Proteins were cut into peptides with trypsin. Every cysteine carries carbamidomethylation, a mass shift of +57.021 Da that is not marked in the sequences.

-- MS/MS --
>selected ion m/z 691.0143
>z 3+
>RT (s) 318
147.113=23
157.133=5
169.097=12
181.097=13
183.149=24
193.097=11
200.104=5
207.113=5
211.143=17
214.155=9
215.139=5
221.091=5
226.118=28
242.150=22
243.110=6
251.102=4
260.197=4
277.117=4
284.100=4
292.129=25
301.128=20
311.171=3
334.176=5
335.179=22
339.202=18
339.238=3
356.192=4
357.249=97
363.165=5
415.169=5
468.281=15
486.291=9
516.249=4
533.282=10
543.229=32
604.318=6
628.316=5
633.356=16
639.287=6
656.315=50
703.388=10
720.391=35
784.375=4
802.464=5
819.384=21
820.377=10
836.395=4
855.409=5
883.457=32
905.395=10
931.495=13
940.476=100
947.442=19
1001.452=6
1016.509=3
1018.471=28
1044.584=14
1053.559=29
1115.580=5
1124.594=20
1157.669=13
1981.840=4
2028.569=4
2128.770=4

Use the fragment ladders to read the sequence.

The precursor at m/z 691.0143, charge 3+, has a neutral mass of 2070.021 Da.

Reading from the C-terminal end, the y series starts at water plus a proton (19.018):
y1 147.113: +128.095 = K
y2 260.197: +113.084 = L/I
y3 357.249: +97.052 = P
y4 486.291: +129.042 = E
y5 633.356: +147.065 = F
y6 720.391: +87.035 = S
y7 883.457: +163.066 = Y
y8 940.476: +57.019 = G
y9 1053.559: +113.083 = L/I
y10 1124.594: +71.035 = A
Interval from the last y ion to the full peptide (MH+): 946.43 = residues left unassigned

Series: b; read from: N-terminus; start: a proton (1.007):
b2 301.128: +300.121 = a gap that could be H + Y, or N + W
b3 415.169: +114.041 = N
b4 543.229: +128.060 = Q
b5 656.315: +113.086 = L/I
b6 819.384: +163.069 = Y
b7 947.442: +128.058 = Q
b8 1018.471: +71.029 = A

That gives [300.121 Da]NQLYQALGYSFEPLK; these steps do not settle the rest. L stands for leucine or isoleucine, which have the same mass.

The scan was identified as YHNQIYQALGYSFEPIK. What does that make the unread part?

YH weighs 300.122, for the gap of 300.121.
Its calculated mass is 2070.021 Da, and the precursor gives 2070.021.

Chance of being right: 99%
Peak assignments: 147.113 y1, 183.149 PI-CO internal, 193.097 GY-CO internal, 200.104 QA internal, 211.143 PI internal, 214.155 QI-CO internal, 221.091 GY internal, 242.150 QI internal, 243.110 NQ internal, 251.102 YS internal, 260.197 y2, 277.117 FE internal, 292.129 YQ internal, 301.128 b2, 334.176 LGY internal, 339.238 y3-H2O, 356.192 NQI internal, 357.249 y3, 363.165 YQA internal, 415.169 b3, 468.281 y4-H2O, 486.291 y4, 543.229 b4, 628.316 a5, 633.356 y5, 639.287 b5-NH3, 656.315 b5, 720.391 y6, 784.375 b13-H2O²⁺, 819.384 b6, 820.377 b6+i, 883.457 y7, 940.476 y8, 947.442 b7, 1001.452 b8-NH3, 1018.471 b8, 1053.559 y9, 1124.594 y10